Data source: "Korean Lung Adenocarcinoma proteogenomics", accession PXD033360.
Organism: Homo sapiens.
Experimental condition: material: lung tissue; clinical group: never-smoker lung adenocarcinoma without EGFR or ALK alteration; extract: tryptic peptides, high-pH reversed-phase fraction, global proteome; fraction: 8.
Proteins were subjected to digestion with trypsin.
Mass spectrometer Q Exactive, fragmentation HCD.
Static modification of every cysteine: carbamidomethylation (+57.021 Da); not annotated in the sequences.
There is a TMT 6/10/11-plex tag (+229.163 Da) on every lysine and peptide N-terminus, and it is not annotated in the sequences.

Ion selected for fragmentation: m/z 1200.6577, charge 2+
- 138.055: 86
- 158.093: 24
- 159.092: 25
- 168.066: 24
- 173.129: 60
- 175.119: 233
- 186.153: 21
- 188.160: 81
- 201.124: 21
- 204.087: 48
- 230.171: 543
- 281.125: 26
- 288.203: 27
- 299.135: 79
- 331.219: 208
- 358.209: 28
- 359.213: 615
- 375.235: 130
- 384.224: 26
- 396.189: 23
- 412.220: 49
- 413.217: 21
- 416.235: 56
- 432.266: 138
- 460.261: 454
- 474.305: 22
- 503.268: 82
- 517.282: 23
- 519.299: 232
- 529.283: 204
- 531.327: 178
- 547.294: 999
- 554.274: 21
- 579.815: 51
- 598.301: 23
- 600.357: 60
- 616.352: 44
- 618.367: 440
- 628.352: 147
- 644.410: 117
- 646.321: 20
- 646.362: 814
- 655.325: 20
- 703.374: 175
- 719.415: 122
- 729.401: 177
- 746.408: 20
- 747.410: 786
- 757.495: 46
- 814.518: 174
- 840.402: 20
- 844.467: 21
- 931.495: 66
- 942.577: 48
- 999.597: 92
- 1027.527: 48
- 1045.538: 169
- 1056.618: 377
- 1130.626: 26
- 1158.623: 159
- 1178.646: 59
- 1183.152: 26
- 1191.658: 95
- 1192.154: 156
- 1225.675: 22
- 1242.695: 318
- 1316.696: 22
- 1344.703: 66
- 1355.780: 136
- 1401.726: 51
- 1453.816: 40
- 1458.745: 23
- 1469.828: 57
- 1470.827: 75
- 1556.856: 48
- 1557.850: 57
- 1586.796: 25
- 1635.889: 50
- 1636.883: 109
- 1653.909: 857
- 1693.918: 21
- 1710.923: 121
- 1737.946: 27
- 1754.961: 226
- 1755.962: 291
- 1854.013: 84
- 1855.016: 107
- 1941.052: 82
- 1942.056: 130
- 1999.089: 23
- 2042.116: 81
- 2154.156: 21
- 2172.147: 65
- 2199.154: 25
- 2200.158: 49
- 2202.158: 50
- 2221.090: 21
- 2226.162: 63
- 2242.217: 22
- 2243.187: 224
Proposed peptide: ETSVTPSNLWGGQGLLGVSIR [0.99]
Modifications: only the fixed ones; Elemental formula: C103[13C]4H175N28[15N]O33; Precursor mass error: -0.1 ppm; Backbone bonds with an ion: 20 of 20; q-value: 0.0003; Protein match: Golgi reassembly-stacking protein 2 (GORASP2, Q9H8Y8); Protein positions: 81-101; Neutral mass: 2399.301 Da; Residues whose order the peaks leave open: none
Assignments: 158.093 is y1-17; 159.092 is Imm-W; 173.129 is int. VT-28; 175.119 is y1; 201.124 is int. VT; 230.171 is cleaved tag; 281.125 is int. PSN-18; 288.203 is y2; 299.135 is int. PSN; 331.219 is a1; 358.209 is y3-17; 359.213 is b1; 375.235 is y3; 412.220 is int. PSNL; 432.266 is a2; 460.261 is b2; 474.305 is y4; 519.299 is a3; 529.283 is b3-18; 531.327 is y5; 547.294 is b3; 598.301 is int. PSNLW; 618.367 is a4; 628.352 is b4-18; 644.410 is y6; 646.362 is b4; 655.325 is int. PSNLWG; 719.415 is a5; 729.401 is b5-18; 747.410 is b5; 757.495 is y7; 814.518 is y8; 844.467 is b6; 931.495 is b7; 942.577 is y9; 999.597 is y10; 1027.527 is b8-18; 1045.538 is b8; 1056.618 is y11; 1130.626 is a9; 1158.623 is b9; 1191.658 is precursor-18(2+); 1192.154 is precursor-17(2+); 1225.675 is y12-17; 1242.695 is y12; 1344.703 is b10; 1355.780 is y13; 1401.726 is b11; 1458.745 is b12; 1469.828 is y14; 1470.827 is y14 13C; 1556.856 is y15; 1557.850 is y15 13C; 1586.796 is b13; 1635.889 is y16-18; 1636.883 is y16-17; 1653.909 is y16; 1737.946 is y17-17; 1754.961 is y17; 1755.962 is y17 13C; 1854.013 is y18; 1855.016 is y18 13C; 1941.052 is y19; 1942.056 is y19 13C; 2042.116 is y20